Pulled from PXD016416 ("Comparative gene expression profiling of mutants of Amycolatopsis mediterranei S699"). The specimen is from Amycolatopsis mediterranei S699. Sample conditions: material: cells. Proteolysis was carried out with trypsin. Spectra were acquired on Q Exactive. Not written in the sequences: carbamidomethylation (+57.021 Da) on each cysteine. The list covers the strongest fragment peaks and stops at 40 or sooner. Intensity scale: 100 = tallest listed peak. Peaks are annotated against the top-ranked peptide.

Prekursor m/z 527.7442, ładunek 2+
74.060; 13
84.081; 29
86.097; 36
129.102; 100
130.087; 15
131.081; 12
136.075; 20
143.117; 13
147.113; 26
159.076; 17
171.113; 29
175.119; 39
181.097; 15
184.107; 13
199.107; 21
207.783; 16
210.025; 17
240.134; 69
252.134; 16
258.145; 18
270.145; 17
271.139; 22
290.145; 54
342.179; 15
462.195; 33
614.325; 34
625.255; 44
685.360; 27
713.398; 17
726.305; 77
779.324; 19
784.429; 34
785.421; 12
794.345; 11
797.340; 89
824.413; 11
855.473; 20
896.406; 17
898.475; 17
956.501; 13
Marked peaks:
* 74.060 = immonium T
* 131.081 = a2
* 136.075 = immonium Y
* 143.117 = int. VA-CO
* 159.076 = b2
* 171.113 = int. VA
* 175.119 = y1
* 240.134 = b3-H2O
* 258.145 = b3
* 290.145 = y2
* 462.195 = y4
* 625.255 = y5
* 726.305 = y6
* 779.324 = y7-H2O
* 797.340 = y7
* 896.406 = y8
Rank 1: GTVATYGDDR
Estimated confidence: 0.99
Modifications: none; Molecular formula: C43H67N13O18; Precursor mass error: +1.1 ppm; Explained intensity: 50%; Bond coverage: 7 of 9; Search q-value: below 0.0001; Protein: NADPH:quinone reductase and related Zn-dependent oxidoreductase (RAM_22715, A0A9R0NYL4); Neutral mass: 1053.474 Da; Residues whose order the peaks leave open: G1-T2, G7-D8